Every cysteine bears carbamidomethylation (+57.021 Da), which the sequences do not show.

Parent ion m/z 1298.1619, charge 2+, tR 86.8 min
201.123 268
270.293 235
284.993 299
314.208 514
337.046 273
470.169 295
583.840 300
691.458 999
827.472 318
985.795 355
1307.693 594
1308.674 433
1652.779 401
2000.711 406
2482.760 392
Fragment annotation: b2 at 201.123 | b3 at 314.208 | y7 at 691.458 | y12 at 1307.693
Suggested sequence: SILIDESTQATEPECMVPVVLGAK(+8.01) (60%) / something unlisted (40%)
Measured neutral mass: 2594.309 Da

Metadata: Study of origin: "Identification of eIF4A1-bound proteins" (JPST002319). Sample origin: Homo sapiens. Sample details: strain: HEK293; material: cells; extract: streptavidin pulldown; silac mix: light naive cells vs heavy SBP-tagged eIF4A1-expressing cells. The peptides come from proteins digested with trypsin. The instrument was Q Exactive.